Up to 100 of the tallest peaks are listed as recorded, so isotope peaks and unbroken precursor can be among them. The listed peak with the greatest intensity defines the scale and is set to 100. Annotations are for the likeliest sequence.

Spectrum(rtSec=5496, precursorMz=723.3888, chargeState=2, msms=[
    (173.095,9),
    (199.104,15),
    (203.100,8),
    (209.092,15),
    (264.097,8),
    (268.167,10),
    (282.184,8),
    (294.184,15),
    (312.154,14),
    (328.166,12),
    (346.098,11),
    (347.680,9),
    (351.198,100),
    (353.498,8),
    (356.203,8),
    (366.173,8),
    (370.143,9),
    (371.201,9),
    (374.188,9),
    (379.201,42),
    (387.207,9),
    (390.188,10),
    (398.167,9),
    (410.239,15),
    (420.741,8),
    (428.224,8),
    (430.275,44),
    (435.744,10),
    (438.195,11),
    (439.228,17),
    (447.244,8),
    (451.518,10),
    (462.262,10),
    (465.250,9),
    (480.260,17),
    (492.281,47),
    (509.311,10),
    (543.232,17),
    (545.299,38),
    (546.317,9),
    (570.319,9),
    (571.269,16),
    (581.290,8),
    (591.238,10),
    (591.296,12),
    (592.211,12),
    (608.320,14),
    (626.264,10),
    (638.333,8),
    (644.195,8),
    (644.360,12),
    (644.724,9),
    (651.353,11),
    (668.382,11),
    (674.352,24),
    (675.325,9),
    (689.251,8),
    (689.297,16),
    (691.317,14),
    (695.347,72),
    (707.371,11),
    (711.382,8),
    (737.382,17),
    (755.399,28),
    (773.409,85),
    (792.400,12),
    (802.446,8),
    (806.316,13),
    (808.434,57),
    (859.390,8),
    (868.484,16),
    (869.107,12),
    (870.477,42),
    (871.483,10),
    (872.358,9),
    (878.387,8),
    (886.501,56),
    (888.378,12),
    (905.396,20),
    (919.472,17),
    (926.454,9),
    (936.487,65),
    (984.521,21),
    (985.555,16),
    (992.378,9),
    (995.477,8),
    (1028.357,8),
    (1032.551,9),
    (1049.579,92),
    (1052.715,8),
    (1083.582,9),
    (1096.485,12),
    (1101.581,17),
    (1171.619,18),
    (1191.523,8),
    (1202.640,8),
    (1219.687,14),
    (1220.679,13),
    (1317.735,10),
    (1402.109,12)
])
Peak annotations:
294.184 → y(2)
480.260 → y(3)
608.320 → y(4)
695.347 → y(5)
808.434 → y(6)
936.487 → y(7)
1049.579 → y(8)
1219.687 → y(10)
591.296 → y(4)-NH3
919.472 → y(7)-NH3
1032.551 → y(8)-NH3
1202.640 → y(10)-NH3
209.092 → b(2)-H2O
379.201 → b(4)-H2O
492.281 → b(5)-H2O
199.104 → a(2)
268.167 → PGI internal
509.311 → PGILQ internal
1220.679 → y(10) iso1
Peptide: EPGILQLSQWFK [0.99]
PTMs: none | Molecular formula: C69H104N16O18 | Mass error: -5.8 ppm | Share of listed intensity explained: 31% | Backbone bonds with an ion: 8 of 11 | Neutral mass: 1444.763 Da

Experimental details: In terms of species, the sample is from Rattus norvegicus. Sample details: strain: Sprague-Dawley; material: liver tissue. Digestion: trypsin. Instrument: impact II.